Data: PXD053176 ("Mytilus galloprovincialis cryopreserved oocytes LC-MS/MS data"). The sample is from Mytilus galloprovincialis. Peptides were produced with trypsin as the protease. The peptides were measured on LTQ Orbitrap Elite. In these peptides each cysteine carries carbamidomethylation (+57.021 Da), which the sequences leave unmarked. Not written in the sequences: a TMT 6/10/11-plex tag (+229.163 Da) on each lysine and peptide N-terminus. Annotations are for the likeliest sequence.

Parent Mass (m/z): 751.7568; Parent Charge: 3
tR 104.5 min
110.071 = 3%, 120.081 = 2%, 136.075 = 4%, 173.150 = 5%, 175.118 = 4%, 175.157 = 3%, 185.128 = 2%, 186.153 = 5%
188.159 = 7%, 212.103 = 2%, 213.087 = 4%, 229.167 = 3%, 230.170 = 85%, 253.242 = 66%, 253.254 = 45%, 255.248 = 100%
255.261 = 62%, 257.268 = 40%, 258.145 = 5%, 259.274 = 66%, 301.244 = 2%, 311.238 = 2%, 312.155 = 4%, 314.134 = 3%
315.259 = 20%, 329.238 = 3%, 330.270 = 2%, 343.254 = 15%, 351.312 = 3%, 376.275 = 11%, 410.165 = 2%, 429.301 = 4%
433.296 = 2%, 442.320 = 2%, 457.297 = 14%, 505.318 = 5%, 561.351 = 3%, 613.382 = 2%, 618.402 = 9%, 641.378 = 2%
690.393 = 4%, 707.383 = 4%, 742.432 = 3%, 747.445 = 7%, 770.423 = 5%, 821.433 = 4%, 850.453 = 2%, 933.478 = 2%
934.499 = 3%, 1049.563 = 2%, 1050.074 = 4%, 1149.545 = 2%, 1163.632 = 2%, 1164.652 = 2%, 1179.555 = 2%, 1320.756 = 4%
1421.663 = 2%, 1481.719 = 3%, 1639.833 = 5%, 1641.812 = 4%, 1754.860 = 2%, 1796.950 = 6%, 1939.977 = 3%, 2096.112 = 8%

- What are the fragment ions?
  - Imm-Y, 136.075
- intact tag, 230.170
- a1, 315.259
- b1, 343.254
- y1, 376.275
- a2, 429.301
- b2, 457.297
- y2, 505.318
- a4, 613.382
- y3, 618.402
- b4, 641.378
- y8^2, 742.432
- y4, 747.445
- b5, 770.423
- y10^2, 850.453
- b6, 933.478
- b8, 1149.545
- y7, 1320.756
- y11, 1796.950

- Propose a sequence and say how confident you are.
  - INPSEYSEKELEK (confident, 99%)

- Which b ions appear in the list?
  b1, b2, b4, b5, b6 and b8.

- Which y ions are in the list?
  y1, y2, y3, y4, y7, y8, y10 and y11.